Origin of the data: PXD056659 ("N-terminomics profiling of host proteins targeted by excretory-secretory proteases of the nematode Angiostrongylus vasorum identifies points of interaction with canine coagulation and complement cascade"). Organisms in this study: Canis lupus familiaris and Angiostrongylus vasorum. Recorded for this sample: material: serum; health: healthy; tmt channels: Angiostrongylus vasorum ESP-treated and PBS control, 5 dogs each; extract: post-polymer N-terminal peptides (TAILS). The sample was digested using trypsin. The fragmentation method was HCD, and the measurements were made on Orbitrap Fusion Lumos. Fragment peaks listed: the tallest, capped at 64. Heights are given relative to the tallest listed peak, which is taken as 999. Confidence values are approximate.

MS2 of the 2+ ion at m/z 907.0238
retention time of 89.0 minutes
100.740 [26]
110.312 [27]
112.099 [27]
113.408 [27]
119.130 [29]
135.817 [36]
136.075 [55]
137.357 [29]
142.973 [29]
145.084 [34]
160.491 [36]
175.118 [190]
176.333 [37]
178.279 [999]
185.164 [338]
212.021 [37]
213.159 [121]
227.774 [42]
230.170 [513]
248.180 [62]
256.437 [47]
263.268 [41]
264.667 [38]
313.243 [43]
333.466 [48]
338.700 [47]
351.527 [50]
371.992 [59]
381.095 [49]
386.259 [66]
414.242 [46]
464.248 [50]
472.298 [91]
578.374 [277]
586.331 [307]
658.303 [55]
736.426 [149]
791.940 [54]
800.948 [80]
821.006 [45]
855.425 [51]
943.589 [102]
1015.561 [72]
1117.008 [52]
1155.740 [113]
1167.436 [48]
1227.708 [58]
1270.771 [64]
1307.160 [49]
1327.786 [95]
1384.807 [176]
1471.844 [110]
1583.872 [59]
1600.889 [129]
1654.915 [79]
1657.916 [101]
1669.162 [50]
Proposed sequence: LVESGGDLVK(+229.16)PGGSLR, 0.80; LVESGGDLVK(+229.16)PGGSIR, 0.15
Assigned peaks (first sequence): 175.12 (y1), 586.33 (y6), 943.59 (y7), 1155.74 (y9), 578.37 (y9²⁺), 1270.77 (y10), 1327.79 (y11), 1384.81 (y12), 1471.84 (y13), 736.43 (y13²⁺), 1600.89 (y14), 800.95 (y14²⁺), 213.16 (b2), 658.30 (b7), 1227.71 (b10), 414.24 (y4-H2O), 1583.87 (y14-NH3), 791.94 (y14-H2O²⁺), 185.16 (a2), 230.17 (tag ion)